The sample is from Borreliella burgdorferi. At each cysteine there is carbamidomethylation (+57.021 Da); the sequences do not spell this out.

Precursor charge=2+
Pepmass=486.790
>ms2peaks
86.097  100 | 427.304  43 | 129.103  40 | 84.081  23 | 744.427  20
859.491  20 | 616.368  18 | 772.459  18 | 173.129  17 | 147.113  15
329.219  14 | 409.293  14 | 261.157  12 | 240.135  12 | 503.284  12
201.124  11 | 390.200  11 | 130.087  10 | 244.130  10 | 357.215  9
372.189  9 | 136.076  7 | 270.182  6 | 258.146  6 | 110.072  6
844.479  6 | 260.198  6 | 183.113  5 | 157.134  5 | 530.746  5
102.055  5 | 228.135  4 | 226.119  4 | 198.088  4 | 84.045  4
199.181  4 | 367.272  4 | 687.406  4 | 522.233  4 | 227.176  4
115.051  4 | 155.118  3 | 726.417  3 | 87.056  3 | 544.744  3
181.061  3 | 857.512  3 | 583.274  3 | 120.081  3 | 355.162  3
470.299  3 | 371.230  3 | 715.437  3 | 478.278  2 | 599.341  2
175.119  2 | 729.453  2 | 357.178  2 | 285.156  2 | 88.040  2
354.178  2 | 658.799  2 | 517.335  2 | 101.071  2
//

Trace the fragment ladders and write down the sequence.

The precursor appears at m/z 486.790 with charge 2+; its neutral mass is 971.565 Da.

Take water plus a proton (19.018) as the start and read the y series from the C-terminus:
y1 147.113: +128.095 = K
y2 261.157: +114.044 = N
y3 390.200: +129.043 = a gap consistent with E
y4 503.284: +113.084 = L/I
y5 616.368: +113.084 = L/I
y6 715.437: +99.069 = V
y7 772.459: +57.022 = G
y8 859.491: +87.032 = S
Between the last y ion and the whole peptide (MH+): 113.08 = L/I

With a proton (1.007) as the starting point, the b ladder from the N-terminus reads:
b2 201.124: +200.117 = a gap, perhaps L/I + S, or T + V
b3 258.146: +57.022 = G
b4 357.215: +99.069 = V
b5 470.299: +113.084 = L/I

Partial sequence: LSGVLL<gap 129.043>NK. I and L are not distinguished.

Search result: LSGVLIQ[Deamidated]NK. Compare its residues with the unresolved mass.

Gap 129.043 -> Q[Deamidated] (129.043)
Its calculated mass is 971.565 Da, and the precursor gives 971.565.

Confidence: highly likely
Annotation:
86.097  imm(L/I)
129.103  y_1-18
84.081  imm(K-17)
859.491  y_8
616.368  y_5
772.459  y_7
173.129  a_2
147.113  y_1
329.219  a_4
261.157  y_2
240.135  b_3-18
503.284  y_4
201.124  b_2
390.200  y_3
130.087  y_1-17
244.130  y_2-17
357.215  b_4
372.189  y_3-18
270.182  int(GVL)
258.146  b_3
183.113  b_2-18
199.181  int(LI-28)
227.176  int(LI)
87.056  imm(N)
470.299  b_5
715.437  y_6
478.278  precursor-17^2+
599.341  y_5-17
357.178  int(IQ[Deamidated]N)